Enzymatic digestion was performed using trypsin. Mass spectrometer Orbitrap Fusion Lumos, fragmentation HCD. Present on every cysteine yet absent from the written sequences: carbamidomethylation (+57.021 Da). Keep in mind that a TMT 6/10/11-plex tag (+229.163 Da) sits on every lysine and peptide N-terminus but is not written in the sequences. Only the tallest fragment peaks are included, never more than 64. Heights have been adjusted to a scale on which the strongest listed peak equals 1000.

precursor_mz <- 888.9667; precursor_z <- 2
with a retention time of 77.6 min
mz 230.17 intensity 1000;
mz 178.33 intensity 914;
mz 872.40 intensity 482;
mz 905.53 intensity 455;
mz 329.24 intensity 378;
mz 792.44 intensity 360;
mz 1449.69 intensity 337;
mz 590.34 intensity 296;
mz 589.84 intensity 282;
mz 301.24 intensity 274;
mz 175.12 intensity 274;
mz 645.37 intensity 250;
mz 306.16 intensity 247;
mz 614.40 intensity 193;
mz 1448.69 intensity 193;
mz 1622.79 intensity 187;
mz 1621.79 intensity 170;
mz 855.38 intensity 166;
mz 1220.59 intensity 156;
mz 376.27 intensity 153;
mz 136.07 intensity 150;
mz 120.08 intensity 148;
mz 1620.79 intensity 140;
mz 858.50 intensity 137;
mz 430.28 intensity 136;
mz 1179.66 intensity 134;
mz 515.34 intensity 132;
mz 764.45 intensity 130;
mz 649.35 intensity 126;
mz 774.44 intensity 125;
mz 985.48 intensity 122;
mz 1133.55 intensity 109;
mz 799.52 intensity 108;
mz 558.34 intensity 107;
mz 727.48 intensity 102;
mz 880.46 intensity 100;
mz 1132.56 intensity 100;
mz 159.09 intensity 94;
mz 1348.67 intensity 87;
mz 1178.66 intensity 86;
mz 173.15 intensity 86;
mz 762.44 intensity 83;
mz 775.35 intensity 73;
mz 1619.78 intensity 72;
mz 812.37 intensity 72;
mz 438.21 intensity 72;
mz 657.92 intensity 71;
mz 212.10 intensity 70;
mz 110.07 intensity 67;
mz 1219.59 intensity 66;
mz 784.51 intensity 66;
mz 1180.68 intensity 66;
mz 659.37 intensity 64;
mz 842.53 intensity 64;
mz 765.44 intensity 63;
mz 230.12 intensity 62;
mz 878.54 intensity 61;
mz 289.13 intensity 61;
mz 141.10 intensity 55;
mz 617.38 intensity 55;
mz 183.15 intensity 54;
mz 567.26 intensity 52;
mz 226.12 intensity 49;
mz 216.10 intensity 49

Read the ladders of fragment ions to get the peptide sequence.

From precursor m/z 888.9667 and charge 2+, the neutral mass comes to 1775.919 Da.

Here is the y series, read from the C-terminus and starting from water plus a proton (19.018):
y1 175.12: +156.10 = R
y2 306.16: +131.04 = M
y 775.35: +469.19 = a gap of unknown composition
y 872.40: +97.05 = P
y 985.48: +113.08 = L/I
y 1132.56: +147.08 = F
y 1219.59: +87.03 = S
y 1448.69: +229.10 = possibly Q + T
From the final y ion to the full peptide (MH+): 328.24 = V with the terminal +229.16

b ladder (N-terminus first), start = proton (1.007):
b1 329.24: +328.23 = V with the terminal +229.16
b2 430.28: +101.04 = T
b3 558.34: +128.06 = Q
b4 645.37: +87.03 = S
b5 792.44: +147.07 = F
b6 905.53: +113.09 = L/I

That gives VTQSFLP{469.19}MR; these steps do not settle the rest. Leu and Ile weigh the same, so both are written L.

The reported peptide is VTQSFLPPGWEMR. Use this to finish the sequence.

469.19 = PGWE (calculated 469.196)
The peptide's calculated mass is 1775.923 Da.

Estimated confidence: 0.99
Labelled peaks: imm(F) at 120.08; imm(W) at 159.09; y1 at 175.12; whole tag at 230.17; y2-NH3 at 289.13; a1 at 301.24; y2 at 306.16; b1 at 329.24; b2 at 430.28; int. PPGW at 438.21; b3 at 558.34; int. PPGWE at 567.26; a4 at 617.38; b4 at 645.37; y6 at 775.35; b5 at 792.44; y7-NH3 at 855.38; y7 at 872.40; precursor-NH3++ at 880.46; b6 at 905.53; y8 at 985.48; y9 at 1132.56; y10 at 1219.59; y12 at 1448.69; y12 13C at 1449.69